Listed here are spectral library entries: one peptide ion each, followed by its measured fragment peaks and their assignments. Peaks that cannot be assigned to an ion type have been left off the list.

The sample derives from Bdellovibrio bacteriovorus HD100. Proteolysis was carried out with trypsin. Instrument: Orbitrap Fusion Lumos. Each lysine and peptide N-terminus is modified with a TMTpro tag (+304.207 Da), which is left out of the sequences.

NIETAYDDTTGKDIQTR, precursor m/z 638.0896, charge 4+
136.075 56 Imm-Y
276.166 5 y2
305.214 15 tag ion
394.125 7 int(YDD)
404.225 17 y3
419.257 100 b1
504.346 20 a2
517.309 35 y4
532.340 100 b2
561.332 49 y7++
611.856 30 y8++
661.383 71 b3
710.889 12 y10-H2O++
719.894 52 y10++
744.420 38 b4-H2O
762.429 37 b4
777.407 80 y11++
815.459 13 b5-H2O
833.471 37 b5
858.939 54 y12++
894.457 16 y13++
944.980 19 y14++
Probability: 0.99

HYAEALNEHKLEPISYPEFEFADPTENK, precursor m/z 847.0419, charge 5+
120.081 51 Imm-F
136.075 31 Imm-Y
199.108 14 int(PT)
227.102 25 int(EP)
277.118 18 int(EF)
305.215 16 tag ion
334.139 14 int(FAD)
374.169 23 int(PEF)
437.751 17 y5-H2O++
438.245 14 y5-NH3++
438.729 24 b5++
442.272 15 b1
446.756 100 y5++
451.320 56 y1
503.215 27 int(PEFE)
565.362 84 y2
601.332 17 b10+++
601.669 21 b10+++ 13C
639.028 25 b11+++
682.041 94 b12+++
694.405 43 y3
752.086 42 b14+++
781.097 25 b15+++
795.453 41 y4
835.454 32 b16+++
892.504 77 y5
901.491 22 b10++
910.818 42 b18+++
911.150 84 b18+++ 13C
958.038 17 b11++
1002.854 43 b20+++
1007.534 20 y6
1022.556 60 b12++
1113.900 12 b23+++
1127.621 14 b14++
1162.134 11 b15-H2O++
1162.638 18 b15-NH3++
1243.660 21 b16-H2O++
1252.675 12 b16++
1253.177 20 b16++ 13C
Probability: 0.99